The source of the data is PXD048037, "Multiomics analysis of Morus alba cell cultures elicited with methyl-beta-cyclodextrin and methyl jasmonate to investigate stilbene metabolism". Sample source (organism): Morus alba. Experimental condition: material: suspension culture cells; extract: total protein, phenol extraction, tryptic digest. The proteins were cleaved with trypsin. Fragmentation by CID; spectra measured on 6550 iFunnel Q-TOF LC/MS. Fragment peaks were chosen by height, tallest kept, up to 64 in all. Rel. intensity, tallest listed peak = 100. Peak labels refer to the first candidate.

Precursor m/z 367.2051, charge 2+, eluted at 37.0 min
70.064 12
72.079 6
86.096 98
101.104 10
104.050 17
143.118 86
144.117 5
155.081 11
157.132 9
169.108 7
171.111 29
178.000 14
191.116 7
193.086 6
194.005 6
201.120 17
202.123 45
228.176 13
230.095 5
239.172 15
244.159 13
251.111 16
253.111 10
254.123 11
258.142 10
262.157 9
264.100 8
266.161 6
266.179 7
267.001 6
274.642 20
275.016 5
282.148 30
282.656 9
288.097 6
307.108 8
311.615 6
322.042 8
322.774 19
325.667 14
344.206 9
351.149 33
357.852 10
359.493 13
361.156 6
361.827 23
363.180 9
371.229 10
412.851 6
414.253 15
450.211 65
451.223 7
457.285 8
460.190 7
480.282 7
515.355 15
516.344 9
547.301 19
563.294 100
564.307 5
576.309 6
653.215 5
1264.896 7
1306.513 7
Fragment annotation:
563.294,y5+
86.096,L/I immonium
143.118,a2+
450.211,y4+
282.148,y5++
171.111,b2+
104.050,M immonium
371.229,b4+
363.180,y3+
Potential peptides: {"GILSMGR": "55%", "none of these": "45%"}
Neutral mass: 732.396 Da